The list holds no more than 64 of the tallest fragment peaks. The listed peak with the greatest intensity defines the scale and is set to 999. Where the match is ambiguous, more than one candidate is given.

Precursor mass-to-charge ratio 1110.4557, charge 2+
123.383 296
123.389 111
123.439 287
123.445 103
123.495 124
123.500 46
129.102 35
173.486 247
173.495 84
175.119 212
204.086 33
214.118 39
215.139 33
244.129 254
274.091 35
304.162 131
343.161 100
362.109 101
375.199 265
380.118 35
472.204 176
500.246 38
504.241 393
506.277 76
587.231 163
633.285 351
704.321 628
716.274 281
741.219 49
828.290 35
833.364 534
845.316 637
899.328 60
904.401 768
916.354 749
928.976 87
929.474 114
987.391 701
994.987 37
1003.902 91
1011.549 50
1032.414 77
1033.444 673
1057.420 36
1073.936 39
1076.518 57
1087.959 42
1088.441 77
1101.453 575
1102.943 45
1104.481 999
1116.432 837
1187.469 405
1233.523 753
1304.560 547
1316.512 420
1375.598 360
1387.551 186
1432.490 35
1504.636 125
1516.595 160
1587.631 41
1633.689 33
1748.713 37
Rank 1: [Carbamidomethyl]-VGEEDEEAAEAEAEAEEAER (medium)
Precursor neutral mass: 2218.897 Da
Fragment matches: 129.102 = a1 | 175.119 = y1 | 214.118 = b2 | 304.162 = y2 | 343.161 = b3 | 375.199 = y3 | 472.204 = b4 | 504.241 = y4 | 587.231 = b5 | 633.285 = y5 | 704.321 = y6 | 716.274 = b6 | 833.364 = y7 | 845.316 = b7 | 904.401 = y8 | 916.354 = b8 | 987.391 = b9 | 1003.902 = y18++ | 1032.414 = y19++ | 1033.444 = y9 | 1088.441 = a10 | 1101.453 = precursor-H2O++ | 1104.481 = y10 | 1116.432 = b10 | 1187.469 = b11 | 1233.523 = y11 | 1304.560 = y12 | 1316.512 = b12 | 1375.598 = y13 | 1387.551 = b13 | 1504.636 = y14 | 1516.595 = b14 | 1587.631 = b15 | 1633.689 = y15 | 1748.713 = y16

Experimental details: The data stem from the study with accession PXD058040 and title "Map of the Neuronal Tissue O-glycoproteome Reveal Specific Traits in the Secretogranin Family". This one is from Homo sapiens. Conditions of this sample: strain: SH-SY5Y; material: conditioned culture medium (secretome); genotype: wild type; medium: serum-free RPMI. The digesting enzyme was trypsin. Mass spectrometer: Orbitrap Fusion. Fragmentation method: HCD.